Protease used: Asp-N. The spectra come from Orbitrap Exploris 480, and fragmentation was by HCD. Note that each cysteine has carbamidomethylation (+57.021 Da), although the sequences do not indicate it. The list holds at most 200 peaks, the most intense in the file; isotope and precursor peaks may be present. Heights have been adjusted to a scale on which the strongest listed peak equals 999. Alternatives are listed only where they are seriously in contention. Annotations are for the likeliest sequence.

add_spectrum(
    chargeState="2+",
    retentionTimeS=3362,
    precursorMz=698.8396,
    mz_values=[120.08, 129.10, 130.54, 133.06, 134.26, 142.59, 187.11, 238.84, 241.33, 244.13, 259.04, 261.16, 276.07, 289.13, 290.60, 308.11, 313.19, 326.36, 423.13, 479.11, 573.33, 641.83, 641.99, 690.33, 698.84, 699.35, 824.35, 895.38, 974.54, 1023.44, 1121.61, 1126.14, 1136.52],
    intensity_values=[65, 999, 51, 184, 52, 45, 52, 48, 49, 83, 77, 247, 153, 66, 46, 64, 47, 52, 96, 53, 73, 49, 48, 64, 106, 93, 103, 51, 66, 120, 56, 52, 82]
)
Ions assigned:
261.16 → y2
133.06 → y1
276.07 → b2
1023.44 → b9
698.84 → p 2+
824.35 → b6
423.13 → b3
699.35 → p 2+ M+1
244.13 → y2-NH3
1136.52 → b10
573.33 → y6
289.13 → int(CK)
974.54 → y9
120.08 → immonium F
690.33 → p-NH3 2+
308.11 → int(CF)
1121.61 → y10
895.38 → b7
313.19 → int(IAAG)
Candidates:
1. DCFCKIAAGIKN (secure)
Mods: only the fixed ones
Calculated monoisotopic mass: 1395.6639 Da
Error: +0.5 ppm
Intensity explained: 52%
Backbone bonds with an ion: 7 of 11
Peptide ends: one end was not made by the enzyme